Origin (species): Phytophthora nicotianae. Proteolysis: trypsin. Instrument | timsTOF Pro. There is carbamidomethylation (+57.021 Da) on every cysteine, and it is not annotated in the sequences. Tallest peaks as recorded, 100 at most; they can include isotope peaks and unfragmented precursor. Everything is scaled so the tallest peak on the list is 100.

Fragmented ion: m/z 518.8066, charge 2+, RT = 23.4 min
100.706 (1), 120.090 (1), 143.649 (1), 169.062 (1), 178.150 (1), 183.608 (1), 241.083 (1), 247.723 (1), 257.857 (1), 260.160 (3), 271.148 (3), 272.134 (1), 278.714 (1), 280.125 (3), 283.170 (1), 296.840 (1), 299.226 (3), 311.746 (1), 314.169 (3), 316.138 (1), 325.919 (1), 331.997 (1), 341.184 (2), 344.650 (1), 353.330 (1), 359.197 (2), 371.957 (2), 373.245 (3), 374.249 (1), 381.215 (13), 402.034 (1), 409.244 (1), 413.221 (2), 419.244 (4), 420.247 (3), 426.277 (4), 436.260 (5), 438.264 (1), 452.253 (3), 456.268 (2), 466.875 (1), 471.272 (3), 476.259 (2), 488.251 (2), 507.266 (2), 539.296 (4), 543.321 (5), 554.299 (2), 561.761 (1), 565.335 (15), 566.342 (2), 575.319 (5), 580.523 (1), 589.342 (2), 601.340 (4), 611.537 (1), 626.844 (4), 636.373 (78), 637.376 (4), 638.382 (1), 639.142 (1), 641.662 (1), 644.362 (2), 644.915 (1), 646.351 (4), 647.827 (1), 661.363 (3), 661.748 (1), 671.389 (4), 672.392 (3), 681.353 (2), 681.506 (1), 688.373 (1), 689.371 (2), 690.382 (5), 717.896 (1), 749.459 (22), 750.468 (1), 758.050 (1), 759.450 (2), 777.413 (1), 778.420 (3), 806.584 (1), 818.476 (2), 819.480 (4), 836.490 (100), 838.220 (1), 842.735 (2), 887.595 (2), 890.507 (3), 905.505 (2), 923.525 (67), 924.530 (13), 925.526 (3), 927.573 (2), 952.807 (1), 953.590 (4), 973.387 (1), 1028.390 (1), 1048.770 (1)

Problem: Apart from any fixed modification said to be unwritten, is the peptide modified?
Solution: The answer is no.

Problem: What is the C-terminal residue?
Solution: Lysine (K).

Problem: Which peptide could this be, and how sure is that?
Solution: LSSIALAYAK (secure)

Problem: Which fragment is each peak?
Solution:
m/z 260.16: a3
m/z 283.17: y5++
m/z 359.20: internal-SSIA
m/z 381.22: y3
m/z 452.25: y4
m/z 565.34: y5
m/z 566.34: y5 M+1
m/z 636.37: y6
m/z 637.38: y6 M+1
m/z 638.38: y6 M+2
m/z 749.46: y7
m/z 750.47: y7 M+1
m/z 818.48: y8-H2O
m/z 836.49: y8
m/z 890.51: b9
m/z 905.51: y9-H2O
m/z 923.53: y9
m/z 924.53: y9 M+1
m/z 925.53: y9 M+2

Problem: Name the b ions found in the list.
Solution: b9.

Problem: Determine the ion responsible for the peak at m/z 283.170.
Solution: The identity of the m/z 283.170 peak is y5++: the last 5 residues (LAYAK), charge 2+.

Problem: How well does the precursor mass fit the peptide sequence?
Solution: Against the calculated m/z of 518.8055, the error is +2.1 ppm.

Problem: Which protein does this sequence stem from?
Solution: Delta-aminolevulinic acid dehydratase (AM587_10017375, W2LMP0), residues 151 to 160.